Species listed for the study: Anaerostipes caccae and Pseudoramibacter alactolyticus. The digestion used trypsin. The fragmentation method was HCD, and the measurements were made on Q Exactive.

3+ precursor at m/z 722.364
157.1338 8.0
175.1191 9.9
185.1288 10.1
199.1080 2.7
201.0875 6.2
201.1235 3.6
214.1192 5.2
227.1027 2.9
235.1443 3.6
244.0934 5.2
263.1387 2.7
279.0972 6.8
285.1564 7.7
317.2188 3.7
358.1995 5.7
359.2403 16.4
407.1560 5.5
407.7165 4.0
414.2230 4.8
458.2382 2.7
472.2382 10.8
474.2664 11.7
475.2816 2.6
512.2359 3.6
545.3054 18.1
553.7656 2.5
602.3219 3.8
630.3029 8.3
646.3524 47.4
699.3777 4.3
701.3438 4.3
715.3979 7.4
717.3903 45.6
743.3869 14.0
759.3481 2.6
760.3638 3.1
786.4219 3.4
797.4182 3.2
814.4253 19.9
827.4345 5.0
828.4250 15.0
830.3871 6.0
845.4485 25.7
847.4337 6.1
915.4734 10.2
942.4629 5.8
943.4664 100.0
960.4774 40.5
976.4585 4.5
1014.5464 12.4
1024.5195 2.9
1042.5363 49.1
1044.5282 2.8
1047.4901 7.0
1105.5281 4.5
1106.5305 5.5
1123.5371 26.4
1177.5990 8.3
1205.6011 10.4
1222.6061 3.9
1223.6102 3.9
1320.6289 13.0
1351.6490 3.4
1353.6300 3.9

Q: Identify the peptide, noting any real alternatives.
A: AIREC(cam)IAEVYDQATADAIR (prob. 99%)

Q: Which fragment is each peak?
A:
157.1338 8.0 a2
175.1191 9.9 y1
185.1288 10.1 b2
199.1080 2.7 n/a
201.0875 6.2 AE internal
201.1235 3.6 n/a
214.1192 5.2 n/a
227.1027 2.9 n/a
235.1443 3.6 VY-CO internal
244.0934 5.2 DQ internal
263.1387 2.7 VY internal
279.0972 6.8 YD internal
285.1564 7.7 n/a
317.2188 3.7 n/a
358.1995 5.7 n/a
359.2403 16.4 y3
407.1560 5.5 YDQ internal
407.7165 4.0 b7²⁺
414.2230 4.8 y8-H2O²⁺
458.2382 2.7 n/a
472.2382 10.8 b8²⁺
474.2664 11.7 y4
475.2816 2.6 n/a
512.2359 3.6 n/a
545.3054 18.1 y5
553.7656 2.5 y10-NH3²⁺
602.3219 3.8 n/a
630.3029 8.3 b5
646.3524 47.4 y6
699.3777 4.3 y7-H2O
701.3438 4.3 n/a
715.3979 7.4 a6
717.3903 45.6 y7
743.3869 14.0 b6
759.3481 2.6 n/a
760.3638 3.1 b13²⁺
786.4219 3.4 n/a
797.4182 3.2 n/a
814.4253 19.9 b7
827.4345 5.0 y8-H2O
828.4250 15.0 y8-NH3
830.3871 6.0 n/a
845.4485 25.7 y8
847.4337 6.1 n/a
915.4734 10.2 a8
942.4629 5.8 y9-H2O
943.4664 100.0 b8
960.4774 40.5 y9
976.4585 4.5 n/a
1014.5464 12.4 a9
1024.5195 2.9 b9-H2O
1042.5363 49.1 b9
1044.5282 2.8 n/a
1047.4901 7.0 n/a
1105.5281 4.5 y10-H2O
1106.5305 5.5 y10-H2O isotope
1123.5371 26.4 y10
1177.5990 8.3 a10
1205.6011 10.4 b10
1222.6061 3.9 y11
1223.6102 3.9 y11 isotope
1320.6289 13.0 b11
1351.6490 3.4 y12
1353.6300 3.9 n/a

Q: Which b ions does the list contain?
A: b2, b5, b6, b7, b8, b9, b10, b11 and b13.

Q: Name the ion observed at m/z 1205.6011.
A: m/z 1205.6011 is due to b10, that is, the first 10 residues (AIRECIAEVY), charge 1+.